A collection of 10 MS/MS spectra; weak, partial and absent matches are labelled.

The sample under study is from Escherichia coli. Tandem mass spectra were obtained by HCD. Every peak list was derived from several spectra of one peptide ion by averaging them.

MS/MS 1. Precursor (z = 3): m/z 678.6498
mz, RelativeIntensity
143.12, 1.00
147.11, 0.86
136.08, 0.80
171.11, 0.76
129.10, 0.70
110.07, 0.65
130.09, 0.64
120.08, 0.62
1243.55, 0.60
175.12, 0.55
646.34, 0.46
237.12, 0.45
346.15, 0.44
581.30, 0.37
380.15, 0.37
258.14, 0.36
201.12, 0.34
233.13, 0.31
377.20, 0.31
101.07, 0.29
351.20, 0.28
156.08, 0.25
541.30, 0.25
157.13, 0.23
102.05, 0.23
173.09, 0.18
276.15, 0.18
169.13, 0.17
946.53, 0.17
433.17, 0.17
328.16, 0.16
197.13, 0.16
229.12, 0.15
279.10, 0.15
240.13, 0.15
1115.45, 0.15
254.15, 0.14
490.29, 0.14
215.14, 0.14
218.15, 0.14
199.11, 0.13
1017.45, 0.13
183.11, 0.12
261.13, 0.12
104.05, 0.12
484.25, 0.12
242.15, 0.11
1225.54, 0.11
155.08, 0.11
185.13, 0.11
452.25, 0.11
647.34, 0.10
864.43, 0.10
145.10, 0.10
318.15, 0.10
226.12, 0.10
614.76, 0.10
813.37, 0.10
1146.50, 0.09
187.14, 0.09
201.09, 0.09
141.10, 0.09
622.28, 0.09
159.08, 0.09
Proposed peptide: VATYDLQPEMSSAELTEK and a sodium ion in place of a proton (+21.982 Da), position not fixed by the fragments (high)
Protein: 2,3-bisphosphoglycerate-independent phosphoglycerate mutase (gpmI, P37689)
Fragment assignments:
147.11,y1
276.15,y2
377.20,y3
490.29,y4
1017.45,y9
1146.50,y10
1243.55,y11
622.28,y11^2
171.11,b2
129.10,y1-H2O
130.09,y1-NH3
258.14,y2-H2O
1225.54,y11-H2O
254.15,b3-H2O
143.12,a2
380.15,internal TYD
101.07,Q immonium
102.05,E immonium
104.05,M immonium
136.08,Y immonium

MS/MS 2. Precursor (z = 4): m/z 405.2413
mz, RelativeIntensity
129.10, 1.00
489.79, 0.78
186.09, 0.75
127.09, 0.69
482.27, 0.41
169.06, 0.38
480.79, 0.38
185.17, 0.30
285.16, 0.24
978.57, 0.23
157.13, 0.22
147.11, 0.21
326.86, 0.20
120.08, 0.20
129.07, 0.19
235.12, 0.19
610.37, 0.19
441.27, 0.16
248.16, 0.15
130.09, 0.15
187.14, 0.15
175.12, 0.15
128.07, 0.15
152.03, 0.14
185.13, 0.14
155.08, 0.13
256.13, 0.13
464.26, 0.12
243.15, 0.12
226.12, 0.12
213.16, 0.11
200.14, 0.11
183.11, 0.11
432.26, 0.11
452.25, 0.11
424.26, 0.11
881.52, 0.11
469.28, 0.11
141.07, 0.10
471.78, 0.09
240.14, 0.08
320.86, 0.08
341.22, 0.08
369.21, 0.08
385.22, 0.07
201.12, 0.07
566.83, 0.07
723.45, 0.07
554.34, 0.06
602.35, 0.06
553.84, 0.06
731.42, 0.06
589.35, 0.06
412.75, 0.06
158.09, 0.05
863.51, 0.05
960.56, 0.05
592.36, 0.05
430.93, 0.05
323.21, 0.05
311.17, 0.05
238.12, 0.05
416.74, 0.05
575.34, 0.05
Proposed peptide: GQVLAK(carb)PGTIKPHTK (very high)
Elemental formula: C72H124N22O20; Calculated monoisotopic mass: 1616.9362 Da; Stretches of unproven order: G1-Q2, L4-A5
Fragment assignments:
147.11,y1
248.16,y2
385.22,y3
482.27,y4
610.37,y5
723.45,y6
412.75,y7^2
881.52,y8
441.27,y8^2
978.57,y9
489.79,y9^2
326.86,y9^3
575.34,y10^2
186.09,b2
285.16,b3
469.28,b5
129.10,y1-H2O
130.09,y1-NH3
464.26,y4-H2O
592.36,y5-H2O
863.51,y8-H2O
432.26,y8-H2O^2
960.56,y9-H2O
480.79,y9-H2O^2
566.83,y10-NH3^2
602.35,y11-NH3^2
169.06,b2-NH3
452.25,b5-NH3
158.09,a2
127.09,internal PG-CO
155.08,internal PG
157.13,internal LA-CO
185.13,internal LA
185.17,internal VL-CO
213.16,internal VL
235.12,internal PH
238.12,internal PGT-H2O
243.15,internal AK(carb)
256.13,internal PGT
341.22,internal QVL
369.21,internal PGTI

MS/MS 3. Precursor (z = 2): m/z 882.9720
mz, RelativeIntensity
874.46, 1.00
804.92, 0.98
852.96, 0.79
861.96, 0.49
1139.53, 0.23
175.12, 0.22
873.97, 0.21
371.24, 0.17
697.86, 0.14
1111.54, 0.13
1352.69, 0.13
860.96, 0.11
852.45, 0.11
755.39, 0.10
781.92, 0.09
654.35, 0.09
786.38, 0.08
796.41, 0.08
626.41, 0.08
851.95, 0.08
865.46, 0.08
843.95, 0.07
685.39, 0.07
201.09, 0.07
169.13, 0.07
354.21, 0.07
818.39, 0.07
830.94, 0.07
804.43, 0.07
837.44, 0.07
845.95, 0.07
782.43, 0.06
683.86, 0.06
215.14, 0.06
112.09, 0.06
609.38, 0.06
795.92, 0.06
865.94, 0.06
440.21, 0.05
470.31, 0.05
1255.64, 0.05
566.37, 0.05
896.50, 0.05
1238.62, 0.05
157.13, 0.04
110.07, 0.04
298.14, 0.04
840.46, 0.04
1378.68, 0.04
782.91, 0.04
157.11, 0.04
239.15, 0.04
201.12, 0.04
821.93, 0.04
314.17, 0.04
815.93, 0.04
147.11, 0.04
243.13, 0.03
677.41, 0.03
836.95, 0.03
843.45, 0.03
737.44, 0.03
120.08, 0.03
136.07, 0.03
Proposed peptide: VGGSTYQVPVEVRPVR + a sodium ion in place of a proton (+21.982 Da) (site open) (high)
Protein: Small ribosomal subunit protein uS7 (rpsG, P02359)
Fragment assignments:
175.12,y1
371.24,y3
626.41,y5
804.92,y14^2
1139.53,b11
1238.62,b12
697.86,b13^2
795.92,b15^2
157.11,y1-H2O
354.21,y3-NH3
609.38,y5-NH3
796.41,y14-NH3^2
1111.54,a11
873.97,precursor-H2O^2
874.46,precursor-NH3^2
112.09,R-NH3 immonium
136.07,Y immonium

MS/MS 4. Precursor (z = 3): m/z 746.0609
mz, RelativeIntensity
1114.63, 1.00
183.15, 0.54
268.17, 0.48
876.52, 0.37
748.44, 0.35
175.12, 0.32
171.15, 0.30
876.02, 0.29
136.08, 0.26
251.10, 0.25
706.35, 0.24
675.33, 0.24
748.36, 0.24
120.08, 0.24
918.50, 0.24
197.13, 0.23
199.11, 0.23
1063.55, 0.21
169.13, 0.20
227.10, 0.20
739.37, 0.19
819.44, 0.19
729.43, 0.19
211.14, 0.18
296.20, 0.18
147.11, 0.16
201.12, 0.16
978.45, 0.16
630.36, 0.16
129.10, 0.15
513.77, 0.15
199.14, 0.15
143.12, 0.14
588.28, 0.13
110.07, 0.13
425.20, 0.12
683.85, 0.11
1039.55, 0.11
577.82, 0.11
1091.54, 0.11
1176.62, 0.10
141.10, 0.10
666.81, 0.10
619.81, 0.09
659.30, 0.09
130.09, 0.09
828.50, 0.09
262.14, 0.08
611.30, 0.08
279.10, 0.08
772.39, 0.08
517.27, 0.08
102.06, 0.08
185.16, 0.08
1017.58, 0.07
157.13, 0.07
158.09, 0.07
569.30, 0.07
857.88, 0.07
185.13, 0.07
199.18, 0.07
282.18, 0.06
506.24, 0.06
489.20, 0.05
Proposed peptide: VVTAPTNGACGIIPAVLAYYDK (high)
Elemental formula: C102H162N24O30S; Calculated monoisotopic mass: 2235.1609 Da; Stretches of unproven order: T3-I13, P14-V16, A18-Y19
Fragment assignments:
147.11,y1
262.14,y2
425.20,y3
659.30,y5
772.39,y6
1039.55,y9
199.14,b2
129.10,y1-H2O
130.09,y1-NH3
282.18,b3-H2O
171.15,a2
136.08,Y immonium

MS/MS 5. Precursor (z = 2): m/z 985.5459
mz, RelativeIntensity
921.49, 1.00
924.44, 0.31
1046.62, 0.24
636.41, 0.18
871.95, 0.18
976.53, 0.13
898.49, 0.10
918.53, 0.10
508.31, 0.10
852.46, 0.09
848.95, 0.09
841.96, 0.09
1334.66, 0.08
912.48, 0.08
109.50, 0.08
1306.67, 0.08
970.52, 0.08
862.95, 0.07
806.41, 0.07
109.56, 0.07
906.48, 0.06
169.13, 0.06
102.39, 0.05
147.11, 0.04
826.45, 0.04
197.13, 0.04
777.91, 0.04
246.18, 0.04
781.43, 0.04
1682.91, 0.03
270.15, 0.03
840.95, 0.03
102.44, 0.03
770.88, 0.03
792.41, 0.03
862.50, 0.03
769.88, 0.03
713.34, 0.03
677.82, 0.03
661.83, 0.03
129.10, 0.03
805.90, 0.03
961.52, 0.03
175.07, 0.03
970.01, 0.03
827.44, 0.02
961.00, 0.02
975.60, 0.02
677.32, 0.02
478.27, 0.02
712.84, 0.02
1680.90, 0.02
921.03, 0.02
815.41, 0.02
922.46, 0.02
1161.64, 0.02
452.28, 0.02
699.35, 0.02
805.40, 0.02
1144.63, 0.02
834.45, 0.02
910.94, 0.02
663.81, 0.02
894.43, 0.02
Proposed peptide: SSIPVFGVDALPE(co2)ALALVK (low)
Fragment assignments:
147.11,y1
246.18,y2
1682.91,y16
841.96,y16^2
898.49,y17^2
175.07,b2
129.10,y1-H2O
270.15,b3-H2O
976.53,precursor-H2O^2

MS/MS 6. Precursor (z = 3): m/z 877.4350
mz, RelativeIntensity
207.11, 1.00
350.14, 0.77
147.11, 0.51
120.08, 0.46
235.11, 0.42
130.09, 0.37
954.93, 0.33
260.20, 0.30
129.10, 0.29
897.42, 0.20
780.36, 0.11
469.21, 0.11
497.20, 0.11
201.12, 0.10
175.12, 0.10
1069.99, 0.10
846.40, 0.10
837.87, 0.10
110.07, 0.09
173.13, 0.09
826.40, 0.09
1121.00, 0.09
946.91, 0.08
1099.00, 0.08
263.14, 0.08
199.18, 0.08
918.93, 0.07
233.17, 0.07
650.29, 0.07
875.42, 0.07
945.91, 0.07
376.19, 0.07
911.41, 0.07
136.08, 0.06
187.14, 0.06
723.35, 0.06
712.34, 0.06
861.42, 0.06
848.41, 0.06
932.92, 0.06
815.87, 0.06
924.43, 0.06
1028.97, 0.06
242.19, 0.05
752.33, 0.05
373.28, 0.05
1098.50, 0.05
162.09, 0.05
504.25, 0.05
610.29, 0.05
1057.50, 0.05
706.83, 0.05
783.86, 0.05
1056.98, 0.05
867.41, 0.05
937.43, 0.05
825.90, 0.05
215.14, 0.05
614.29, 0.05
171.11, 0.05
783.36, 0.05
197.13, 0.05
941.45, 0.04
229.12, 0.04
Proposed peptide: SFDFILNTVAAPHNLDDFTTLLK with a potassium ion in place of a proton (+37.956 Da); the site is not settled (high)
Protein: Aldehyde reductase YahK (yahK, P75691)
Fragment assignments:
147.11,y1
260.20,y2
373.28,y3
187.14,y3^2
848.41,y22^3
235.11,b2
350.14,b3
497.20,b4
610.29,b5
897.42,b16^2
954.93,b17^2
129.10,y1-H2O
130.09,y1-NH3
242.19,y2-H2O
945.91,b17-H2O^2
1069.99,b19-H2O^2
1121.00,b20-NH3^2
207.11,a2
469.21,a4
171.11,internal VA
173.13,internal TV-CO
197.13,internal TL-H2O
201.12,internal TV
215.14,internal TL
376.19,internal DFI
110.07,H immonium
120.08,F immonium

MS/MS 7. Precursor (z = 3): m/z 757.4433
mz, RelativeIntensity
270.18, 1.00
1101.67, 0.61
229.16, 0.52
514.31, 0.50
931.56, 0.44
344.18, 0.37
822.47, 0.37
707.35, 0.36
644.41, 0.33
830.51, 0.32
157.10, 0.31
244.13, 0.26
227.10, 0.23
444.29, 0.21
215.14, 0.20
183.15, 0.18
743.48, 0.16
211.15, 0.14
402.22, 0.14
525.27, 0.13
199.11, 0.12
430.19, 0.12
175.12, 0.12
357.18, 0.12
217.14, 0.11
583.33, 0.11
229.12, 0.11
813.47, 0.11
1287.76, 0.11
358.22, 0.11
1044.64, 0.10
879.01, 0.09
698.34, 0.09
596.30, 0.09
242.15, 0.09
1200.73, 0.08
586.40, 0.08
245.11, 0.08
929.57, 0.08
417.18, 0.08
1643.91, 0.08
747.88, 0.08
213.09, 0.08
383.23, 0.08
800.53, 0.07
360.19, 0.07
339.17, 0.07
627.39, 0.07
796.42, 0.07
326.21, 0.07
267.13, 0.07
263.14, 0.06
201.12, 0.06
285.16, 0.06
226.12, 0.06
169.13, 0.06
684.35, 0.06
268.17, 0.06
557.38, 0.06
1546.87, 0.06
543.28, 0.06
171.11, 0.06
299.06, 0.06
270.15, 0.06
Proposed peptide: (carb)-IIMLIPTGTSVGLTSVSLGVIR (very high)
Elemental formula: C101H180N26O30S; Calculated monoisotopic mass: 2269.3079 Da; Protein: Phosphate acetyltransferase (pta, P0A9M8); Stretches of unproven order: M3-L4, T7-T9, G19-I21
Fragment assignments:
175.12,y1
444.29,y4
557.38,y5
644.41,y6
743.48,y7
830.51,y8
931.56,y9
1044.64,y10
1101.67,y11
1200.73,y12
1287.76,y13
1546.87,y16
822.47,y17^2
879.01,y18^2
157.10,b1
270.18,b2
514.31,b4
627.39,b5
171.11,internal GL
183.15,internal IP-CO
199.11,internal PT
201.12,internal SL
211.15,internal IP
215.14,internal LT
226.12,internal SVG-H2O
244.13,internal SVG
357.18,internal PTGT
358.22,internal IML
543.28,internal PTGTSV

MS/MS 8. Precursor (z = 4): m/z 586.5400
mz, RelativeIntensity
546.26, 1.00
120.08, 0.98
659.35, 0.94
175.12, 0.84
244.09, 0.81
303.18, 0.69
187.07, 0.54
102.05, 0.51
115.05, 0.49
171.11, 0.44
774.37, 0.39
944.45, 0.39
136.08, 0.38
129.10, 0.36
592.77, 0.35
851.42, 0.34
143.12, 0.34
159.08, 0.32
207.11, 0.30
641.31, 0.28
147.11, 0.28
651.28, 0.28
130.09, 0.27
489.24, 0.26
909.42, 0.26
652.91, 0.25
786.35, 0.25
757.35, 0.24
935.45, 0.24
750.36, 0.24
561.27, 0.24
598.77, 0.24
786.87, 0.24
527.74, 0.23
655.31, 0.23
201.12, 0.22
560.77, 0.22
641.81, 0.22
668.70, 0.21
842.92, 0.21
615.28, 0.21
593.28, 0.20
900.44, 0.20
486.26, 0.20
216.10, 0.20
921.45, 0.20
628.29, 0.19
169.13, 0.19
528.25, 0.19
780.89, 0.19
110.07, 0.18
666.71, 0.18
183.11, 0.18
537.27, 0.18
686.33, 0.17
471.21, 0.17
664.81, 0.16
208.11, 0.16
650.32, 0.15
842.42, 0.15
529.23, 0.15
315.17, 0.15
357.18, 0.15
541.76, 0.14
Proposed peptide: LGGEVADAAFIINLFDLGGEQR with a potassium ion in place of a proton (+37.956 Da) (unlocalised) (high)
Protein: Adenine phosphoribosyltransferase (apt, P69503)
Fragment assignments:
175.12,y1
303.18,y2
489.24,y4
546.26,y5
659.35,y6
774.37,y7
921.45,y8
944.45,y17^2
171.11,b2
357.18,b4
528.25,y5-H2O
529.23,y5-NH3
757.35,y7-NH3
935.45,y17-H2O^2
143.12,a2
115.05,internal GG
159.08,internal GE-CO
187.07,internal GE
244.09,internal GGE
102.05,E immonium
120.08,F immonium

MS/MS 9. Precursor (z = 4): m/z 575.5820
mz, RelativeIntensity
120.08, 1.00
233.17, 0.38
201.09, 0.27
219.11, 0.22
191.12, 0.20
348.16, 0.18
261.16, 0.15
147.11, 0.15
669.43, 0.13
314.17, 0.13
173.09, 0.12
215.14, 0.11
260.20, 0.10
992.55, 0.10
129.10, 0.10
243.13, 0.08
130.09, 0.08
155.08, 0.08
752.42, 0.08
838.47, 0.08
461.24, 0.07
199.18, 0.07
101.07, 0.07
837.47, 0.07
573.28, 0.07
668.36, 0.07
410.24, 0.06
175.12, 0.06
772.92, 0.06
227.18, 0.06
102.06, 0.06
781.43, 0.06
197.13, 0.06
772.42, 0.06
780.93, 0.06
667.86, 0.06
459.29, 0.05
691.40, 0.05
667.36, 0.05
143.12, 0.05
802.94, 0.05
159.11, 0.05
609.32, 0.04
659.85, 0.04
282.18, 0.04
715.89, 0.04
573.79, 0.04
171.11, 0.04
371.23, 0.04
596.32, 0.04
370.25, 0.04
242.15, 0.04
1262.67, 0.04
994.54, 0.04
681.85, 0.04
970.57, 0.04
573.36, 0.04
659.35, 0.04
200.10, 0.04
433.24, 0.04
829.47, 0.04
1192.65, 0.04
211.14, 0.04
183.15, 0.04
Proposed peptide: IFAELLTGLTAAQPGFPLAQLK (high)
Elemental formula: C109H175N25O29; Calculated monoisotopic mass: 2298.2988 Da; Stretches of unproven order: I1-F2, A3-E4, L5-Q13, P14-F16, P17-L18, A19-Q20
Fragment assignments:
147.11,y1
260.20,y2
459.29,y4
669.43,y6
970.57,y9
261.16,b2
461.24,b4
129.10,y1-H2O
130.09,y1-NH3
370.25,y3-H2O
371.23,y3-NH3
233.17,a2
433.24,a4
282.18,internal PLA
314.17,internal AEL
348.16,internal FAE
410.24,internal PLAQ
101.07,Q immonium
102.06,E immonium
120.08,F immonium

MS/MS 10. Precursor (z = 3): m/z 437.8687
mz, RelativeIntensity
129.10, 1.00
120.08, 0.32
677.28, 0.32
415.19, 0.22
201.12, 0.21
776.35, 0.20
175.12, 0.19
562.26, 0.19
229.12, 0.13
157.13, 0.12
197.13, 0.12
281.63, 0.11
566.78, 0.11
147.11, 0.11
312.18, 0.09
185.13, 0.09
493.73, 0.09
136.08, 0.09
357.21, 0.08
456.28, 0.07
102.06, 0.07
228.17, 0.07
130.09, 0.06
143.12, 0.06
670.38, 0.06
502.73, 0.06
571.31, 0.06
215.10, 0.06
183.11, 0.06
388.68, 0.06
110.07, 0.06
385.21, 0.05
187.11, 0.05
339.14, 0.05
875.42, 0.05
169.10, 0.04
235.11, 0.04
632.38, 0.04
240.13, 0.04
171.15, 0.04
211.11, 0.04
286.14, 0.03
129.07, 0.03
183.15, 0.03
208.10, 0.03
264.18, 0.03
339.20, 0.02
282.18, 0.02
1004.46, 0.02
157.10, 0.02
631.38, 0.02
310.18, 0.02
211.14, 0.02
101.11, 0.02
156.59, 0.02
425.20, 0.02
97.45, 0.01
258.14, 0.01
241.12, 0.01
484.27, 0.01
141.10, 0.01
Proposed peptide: VKEVVDFC(ph)HR (very high)
Elemental formula: C54H87N16O18PS; Calculated monoisotopic mass: 1310.5843 Da; Protein: D-tagatose-1,6-bisphosphate aldolase subunit GatY (gatY, P0C8J6); Stretches of unproven order: V1-K2, V5-D6, F7-C8
Fragment assignments:
175.12,y1
312.18,y2
156.59,y2^2
228.17,b2
357.21,b3
456.28,b4
670.38,b6
211.14,b2-NH3
339.20,b3-H2O
101.11,K immonium
102.06,E immonium
110.07,H immonium
120.08,F immonium